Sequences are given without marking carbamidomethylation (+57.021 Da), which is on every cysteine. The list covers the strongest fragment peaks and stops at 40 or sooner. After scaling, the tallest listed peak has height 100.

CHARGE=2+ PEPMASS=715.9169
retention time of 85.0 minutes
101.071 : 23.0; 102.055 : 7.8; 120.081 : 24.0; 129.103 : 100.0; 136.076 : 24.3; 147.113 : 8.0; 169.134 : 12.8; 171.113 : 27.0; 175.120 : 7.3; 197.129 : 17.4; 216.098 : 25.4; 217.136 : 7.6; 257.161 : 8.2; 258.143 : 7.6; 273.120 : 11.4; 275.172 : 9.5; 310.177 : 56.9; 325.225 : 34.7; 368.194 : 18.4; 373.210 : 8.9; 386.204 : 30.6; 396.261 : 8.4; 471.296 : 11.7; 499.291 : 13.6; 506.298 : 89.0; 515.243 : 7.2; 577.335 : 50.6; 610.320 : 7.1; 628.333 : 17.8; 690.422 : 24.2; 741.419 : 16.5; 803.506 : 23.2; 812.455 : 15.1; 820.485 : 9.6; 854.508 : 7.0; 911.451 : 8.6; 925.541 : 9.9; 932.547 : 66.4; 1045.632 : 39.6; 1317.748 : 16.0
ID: LGSQIEILAPVKY (very high)
Elemental formula: C67H111N15O19 | Precursor mass error: +0.8 ppm | Bond coverage: 10 of 12 | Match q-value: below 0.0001 | Measured neutral mass: 1429.819 Da | Residues whose order the peaks leave open: P10-V11, K12-Y13
Peak labels:
101.071 : 23.0 [Q immonium]; 102.055 : 7.8 [E immonium]; 120.081 : 24.0 [unassigned]; 129.103 : 100.0 [unassigned]; 136.076 : 24.3 [Y immonium]; 147.113 : 8.0 [unassigned]; 169.134 : 12.8 [int. PV-CO]; 171.113 : 27.0 [b2]; 175.120 : 7.3 [unassigned]; 197.129 : 17.4 [int. PV]; 216.098 : 25.4 [int. SQ]; 217.136 : 7.6 [unassigned]; 257.161 : 8.2 [unassigned]; 258.143 : 7.6 [b3]; 273.120 : 11.4 [int. GSQ]; 275.172 : 9.5 [unassigned]; 310.177 : 56.9 [y2]; 325.225 : 34.7 [int. PVK]; 368.194 : 18.4 [b4-H2O]; 373.210 : 8.9 [unassigned]; 386.204 : 30.6 [b4]; 396.261 : 8.4 [int. APVK]; 471.296 : 11.7 [a5]; 499.291 : 13.6 [b5]; 506.298 : 89.0 [y4]; 515.243 : 7.2 [unassigned]; 577.335 : 50.6 [y5]; 610.320 : 7.1 [b6-H2O]; 628.333 : 17.8 [b6]; 690.422 : 24.2 [y6]; 741.419 : 16.5 [b7]; 803.506 : 23.2 [y7]; 812.455 : 15.1 [unassigned]; 820.485 : 9.6 [unassigned]; 854.508 : 7.0 [b8]; 911.451 : 8.6 [unassigned]; 925.541 : 9.9 [b9]; 932.547 : 66.4 [y8]; 1045.632 : 39.6 [y9]; 1317.748 : 16.0 [y12]

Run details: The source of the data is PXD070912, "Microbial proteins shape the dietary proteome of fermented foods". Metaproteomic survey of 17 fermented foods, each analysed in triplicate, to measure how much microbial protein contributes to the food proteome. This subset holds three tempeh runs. Sample details: material: tempeh; extract: SDS lysate, S-Trap tryptic peptides. Proteolysis: trypsin. Fragmentation was carried out by HCD, with Orbitrap Exploris 480 as the instrument.